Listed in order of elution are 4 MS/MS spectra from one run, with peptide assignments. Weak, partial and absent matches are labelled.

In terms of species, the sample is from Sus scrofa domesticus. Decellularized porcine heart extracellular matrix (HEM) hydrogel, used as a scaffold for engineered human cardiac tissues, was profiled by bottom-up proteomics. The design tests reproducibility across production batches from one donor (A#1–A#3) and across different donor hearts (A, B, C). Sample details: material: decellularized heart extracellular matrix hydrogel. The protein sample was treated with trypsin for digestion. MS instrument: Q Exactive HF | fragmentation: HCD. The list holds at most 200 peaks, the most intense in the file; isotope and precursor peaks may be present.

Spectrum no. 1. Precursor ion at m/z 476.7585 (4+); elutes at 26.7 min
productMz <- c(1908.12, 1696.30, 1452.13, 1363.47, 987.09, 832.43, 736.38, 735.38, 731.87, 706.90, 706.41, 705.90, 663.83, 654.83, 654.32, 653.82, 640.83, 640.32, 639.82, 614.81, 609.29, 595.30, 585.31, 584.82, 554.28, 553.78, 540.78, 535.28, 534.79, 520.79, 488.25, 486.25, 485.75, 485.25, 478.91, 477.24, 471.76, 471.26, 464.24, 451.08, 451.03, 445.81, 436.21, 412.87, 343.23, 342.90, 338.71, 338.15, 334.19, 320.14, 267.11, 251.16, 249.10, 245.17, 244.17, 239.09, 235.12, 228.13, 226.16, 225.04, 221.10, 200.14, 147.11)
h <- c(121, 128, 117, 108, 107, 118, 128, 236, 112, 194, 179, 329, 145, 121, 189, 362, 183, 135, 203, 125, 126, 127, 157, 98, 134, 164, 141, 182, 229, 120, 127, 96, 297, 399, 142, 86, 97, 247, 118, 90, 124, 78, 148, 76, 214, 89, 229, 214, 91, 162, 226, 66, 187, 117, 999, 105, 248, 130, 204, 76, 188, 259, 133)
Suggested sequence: (+57.02)-VAEHPPRPASEPHVVPK (prob. 0.55); or VAEH(+57.02)PPRPASEPHVVPK (prob. 0.05)
Assignments (best match): 147.11 is y1, 200.14 is a2, 226.16 is y2-18, 228.13 is b2, 244.17 is y2, 245.17 is y2 13C, 320.14 is int. AEH-18, 334.19 is int. PHV, 338.15 is int. AEH, 338.71 is y6^2+, 343.23 is y3, 471.26 is b8^2+, 471.76 is b8^2+ 13C, 488.25 is b13^3+, 614.81 is b11^2+, 705.90 is y13^2+, 706.41 is y13^2+ 13C, 731.87 is b13^2+

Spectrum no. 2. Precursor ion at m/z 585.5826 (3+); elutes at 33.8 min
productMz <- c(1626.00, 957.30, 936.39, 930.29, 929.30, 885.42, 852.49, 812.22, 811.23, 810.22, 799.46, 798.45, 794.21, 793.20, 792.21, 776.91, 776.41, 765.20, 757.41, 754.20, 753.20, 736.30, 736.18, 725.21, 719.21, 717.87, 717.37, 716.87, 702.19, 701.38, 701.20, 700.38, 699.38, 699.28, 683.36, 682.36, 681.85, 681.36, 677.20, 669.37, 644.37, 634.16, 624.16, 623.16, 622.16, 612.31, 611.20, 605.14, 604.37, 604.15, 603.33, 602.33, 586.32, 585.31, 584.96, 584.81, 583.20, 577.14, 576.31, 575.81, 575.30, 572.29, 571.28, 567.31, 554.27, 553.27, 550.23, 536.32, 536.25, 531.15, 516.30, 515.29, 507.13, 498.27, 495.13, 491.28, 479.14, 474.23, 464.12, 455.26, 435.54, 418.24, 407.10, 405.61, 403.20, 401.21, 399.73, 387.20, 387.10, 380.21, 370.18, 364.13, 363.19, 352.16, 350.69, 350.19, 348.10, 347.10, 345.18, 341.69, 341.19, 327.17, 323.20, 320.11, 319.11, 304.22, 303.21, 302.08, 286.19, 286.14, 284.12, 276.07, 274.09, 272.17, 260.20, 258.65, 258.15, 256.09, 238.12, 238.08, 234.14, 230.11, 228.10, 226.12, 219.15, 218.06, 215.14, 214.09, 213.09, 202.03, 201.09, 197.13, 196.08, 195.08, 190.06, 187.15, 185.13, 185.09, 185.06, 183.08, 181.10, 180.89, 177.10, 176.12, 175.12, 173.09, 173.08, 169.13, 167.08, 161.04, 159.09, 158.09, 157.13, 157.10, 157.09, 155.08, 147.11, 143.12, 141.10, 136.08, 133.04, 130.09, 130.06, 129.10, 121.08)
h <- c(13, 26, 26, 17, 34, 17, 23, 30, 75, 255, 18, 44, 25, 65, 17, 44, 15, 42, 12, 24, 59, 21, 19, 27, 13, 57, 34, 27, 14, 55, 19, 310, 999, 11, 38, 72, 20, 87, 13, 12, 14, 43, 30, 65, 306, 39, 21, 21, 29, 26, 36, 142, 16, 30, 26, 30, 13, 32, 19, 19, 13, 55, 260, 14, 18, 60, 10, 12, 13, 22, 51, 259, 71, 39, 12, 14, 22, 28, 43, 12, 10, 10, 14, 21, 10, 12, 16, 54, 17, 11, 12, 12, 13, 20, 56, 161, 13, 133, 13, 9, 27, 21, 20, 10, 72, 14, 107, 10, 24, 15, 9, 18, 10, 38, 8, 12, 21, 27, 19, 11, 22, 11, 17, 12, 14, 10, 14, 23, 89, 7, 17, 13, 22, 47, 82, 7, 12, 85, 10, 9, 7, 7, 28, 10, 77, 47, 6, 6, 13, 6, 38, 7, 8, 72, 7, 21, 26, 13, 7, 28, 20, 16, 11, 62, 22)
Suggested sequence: (+57.02)-C(+57.02)EC(+57.02)DMGFVPSPDRK (prob. 0.75)
Assignments: 129.10 is y1-18, 130.09 is y1-17, 133.04 is immonium C(cam), 147.11 is y1, 157.10 is int. PS-28, 167.08 is int. PS-18, 169.13 is int. VP-28, 185.09 is int. PS, 190.06 is a1, 197.13 is int. VP, 213.09 is int. PD, 214.09 is int. PD 13C, 218.06 is b1, 258.15 is y4^2+, 258.65 is y4^2+ 13C, 276.07 is int. C(+57.02)D, 286.19 is y2-17, 303.21 is y2, 304.22 is y2 13C, 319.11 is a2, 320.11 is a2 13C, 341.19 is y6-18^2+, 347.10 is b2, 348.10 is b2 13C, 350.19 is y6^2+, 350.69 is y6^2+ 13C, 399.73 is y7^2+, 401.21 is y3-17, 407.10 is int. C(+57.02)DM, 418.24 is y3, 464.12 is int. C(+57.02)DMG, 479.14 is a3, 498.27 is y4-17, 507.13 is b3, 515.29 is y4, 516.30 is y4 13C, 553.27 is int. PSPDR, 554.27 is int. PSPDR 13C, 602.33 is y5, 603.33 is y5 13C, 604.15 is b4-18, 622.16 is b4, 623.16 is b4 13C, 624.16 is b4 13C2, 681.36 is y6-18, 682.36 is y6-17, 683.36 is y6-17 13C, 699.38 is y6, 700.38 is y6 13C, 701.38 is y6 13C2, 753.20 is b5, 754.20 is b5 13C, 792.21 is b6-18, 798.45 is y7, 799.46 is y7 13C, 810.22 is b6, 811.23 is b6 13C, 812.22 is b6 13C2

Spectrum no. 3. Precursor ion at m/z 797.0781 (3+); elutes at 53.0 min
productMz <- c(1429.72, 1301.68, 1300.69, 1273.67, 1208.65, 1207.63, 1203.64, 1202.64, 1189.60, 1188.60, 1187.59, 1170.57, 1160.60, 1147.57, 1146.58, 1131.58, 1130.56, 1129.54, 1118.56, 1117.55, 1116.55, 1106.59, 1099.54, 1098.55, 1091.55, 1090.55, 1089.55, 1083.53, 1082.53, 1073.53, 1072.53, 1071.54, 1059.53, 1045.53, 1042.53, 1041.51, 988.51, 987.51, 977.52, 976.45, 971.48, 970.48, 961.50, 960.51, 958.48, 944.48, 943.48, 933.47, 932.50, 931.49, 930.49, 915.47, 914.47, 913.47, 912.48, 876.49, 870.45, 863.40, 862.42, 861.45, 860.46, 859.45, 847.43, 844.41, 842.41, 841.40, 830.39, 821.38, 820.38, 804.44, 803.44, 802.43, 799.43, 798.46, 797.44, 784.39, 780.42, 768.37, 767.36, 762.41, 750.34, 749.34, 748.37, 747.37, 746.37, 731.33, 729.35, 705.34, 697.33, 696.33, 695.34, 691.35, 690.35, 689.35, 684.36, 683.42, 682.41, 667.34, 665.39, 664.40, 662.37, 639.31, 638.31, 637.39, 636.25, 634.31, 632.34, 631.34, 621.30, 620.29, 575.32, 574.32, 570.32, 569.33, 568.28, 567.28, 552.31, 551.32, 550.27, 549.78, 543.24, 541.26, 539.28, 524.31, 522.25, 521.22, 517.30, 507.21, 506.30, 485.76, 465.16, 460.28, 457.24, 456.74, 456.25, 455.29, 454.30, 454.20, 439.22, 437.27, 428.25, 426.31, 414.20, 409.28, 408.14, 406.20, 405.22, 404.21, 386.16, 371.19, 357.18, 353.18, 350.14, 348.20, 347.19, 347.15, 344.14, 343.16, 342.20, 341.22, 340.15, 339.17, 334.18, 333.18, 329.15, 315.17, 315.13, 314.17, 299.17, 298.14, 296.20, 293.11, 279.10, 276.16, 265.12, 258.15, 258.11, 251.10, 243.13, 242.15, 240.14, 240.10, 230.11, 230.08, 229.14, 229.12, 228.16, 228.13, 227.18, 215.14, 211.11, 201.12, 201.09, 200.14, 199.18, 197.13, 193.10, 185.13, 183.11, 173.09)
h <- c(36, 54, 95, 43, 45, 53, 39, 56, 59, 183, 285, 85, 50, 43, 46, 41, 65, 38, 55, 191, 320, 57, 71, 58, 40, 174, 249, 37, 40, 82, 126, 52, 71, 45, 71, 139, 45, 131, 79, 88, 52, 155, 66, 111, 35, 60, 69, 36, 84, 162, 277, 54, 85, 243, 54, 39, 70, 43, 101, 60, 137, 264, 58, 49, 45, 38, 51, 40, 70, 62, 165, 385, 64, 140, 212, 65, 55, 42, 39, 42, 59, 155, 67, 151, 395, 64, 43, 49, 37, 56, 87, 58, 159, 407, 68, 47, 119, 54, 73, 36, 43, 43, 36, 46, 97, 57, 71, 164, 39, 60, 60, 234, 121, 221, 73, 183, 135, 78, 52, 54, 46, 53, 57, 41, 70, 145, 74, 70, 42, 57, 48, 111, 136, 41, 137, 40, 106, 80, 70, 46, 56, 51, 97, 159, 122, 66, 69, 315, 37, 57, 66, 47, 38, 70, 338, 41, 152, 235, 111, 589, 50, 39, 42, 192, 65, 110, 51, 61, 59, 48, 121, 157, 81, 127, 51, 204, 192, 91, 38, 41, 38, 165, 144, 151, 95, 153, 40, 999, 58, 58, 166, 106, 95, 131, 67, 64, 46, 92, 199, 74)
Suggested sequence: LNLLDLDYELAEQLDNIAE(+57.02)K (prob. 0.35); or LNLLDLDYELAE(+57.02)QLDNIAEK (prob. 0.25); or LNLLDLDYELAEQLD(+57.02)NIAEK (prob. 0.10)
Assignments (best match): 173.09 is int. AE-28, 185.13 is int. LA, 199.18 is int. LL-28, 200.14 is a2, 201.09 is int. AE, 201.12 is int. LD-28, 211.11 is b2-17, 215.14 is int. EL-28, 227.18 is int. LL, 228.13 is b2, 229.12 is int. LD, 229.14 is b2 13C, 230.08 is int. DN, 230.11 is int. EQ-28, 240.10 is int. EQ-18, 242.15 is int. QL, 243.13 is int. EL, 251.10 is int. DY-28, 258.11 is int. EQ, 265.12 is int. YE-28, 279.10 is int. DY, 293.11 is int. YE, 299.17 is int. NIA, 314.17 is int. ELA, 315.17 is y2-18, 329.15 is int. AEQ, 333.18 is y2, 334.18 is y2 13C, 341.22 is b3, 343.16 is int. LDN, 344.14 is int. DLD, 353.18 is int. EQL-18, 357.18 is int. QLD, 371.19 is int. EQL, 404.21 is y3, 405.22 is y3 13C, 406.20 is int. YEL, 408.14 is int. DYE, 414.20 is int. DNIA, 426.31 is a4, 437.27 is b4-17, 454.30 is b4, 456.25 is int. NLLD, 507.21 is int. DLDY, 517.30 is y4, 521.22 is int. LDYE, 549.78 is y9-18^2+, 550.27 is y9-17^2+, 551.32 is b5-18, 552.31 is b5-17, 569.33 is b5, 631.34 is y5, 632.34 is y5 13C, 664.40 is b6-18, 665.39 is b6-17, 682.41 is b6, 683.42 is b6 13C, 746.37 is y6, 747.37 is y6 13C, 748.37 is y6 13C2, 780.42 is b7-17, 859.45 is y7, 860.46 is y7 13C, 861.45 is y7 13C2, 943.48 is b8-17, 944.48 is b8-17 13C, 960.51 is b8, 970.48 is y8-17, 971.48 is y8-17 13C, 987.51 is y8, 1071.54 is b9-18, 1089.55 is b9, 1090.55 is b9 13C, 1091.55 is b9 13C2, 1098.55 is y9-18, 1116.55 is y9, 1117.55 is y9 13C, 1118.56 is y9 13C2, 1170.57 is y10-17, 1187.59 is y10, 1188.60 is y10 13C, 1189.60 is y10 13C2, 1202.64 is b10, 1203.64 is b10 13C, 1273.67 is b11, 1300.69 is y11, 1301.68 is y11 13C, 1429.72 is y12

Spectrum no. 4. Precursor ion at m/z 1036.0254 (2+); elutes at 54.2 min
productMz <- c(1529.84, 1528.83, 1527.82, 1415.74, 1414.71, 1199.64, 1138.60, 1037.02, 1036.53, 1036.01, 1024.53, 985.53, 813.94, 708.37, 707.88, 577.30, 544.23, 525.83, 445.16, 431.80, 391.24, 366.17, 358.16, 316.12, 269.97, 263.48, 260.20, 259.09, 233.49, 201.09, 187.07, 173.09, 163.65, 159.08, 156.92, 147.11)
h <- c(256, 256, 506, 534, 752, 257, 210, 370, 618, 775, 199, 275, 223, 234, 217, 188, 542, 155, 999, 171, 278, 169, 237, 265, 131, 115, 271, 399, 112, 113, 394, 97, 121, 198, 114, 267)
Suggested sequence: DAEEVISQTIH(+57.02)TIADMIK (prob. 0.70)
Assignments: 147.11 is y1, 159.08 is a2, 173.09 is int. AE-28, 187.07 is b2, 201.09 is int. AE, 259.09 is int. EE, 260.20 is y2, 316.12 is b3, 358.16 is int. EEV, 391.24 is y3, 445.16 is b4, 544.23 is b5, 577.30 is y5, 707.88 is y12^2+, 813.94 is y14^2+, 1199.64 is y10, 1527.82 is y13, 1528.83 is y13 13C, 1529.84 is y13 13C2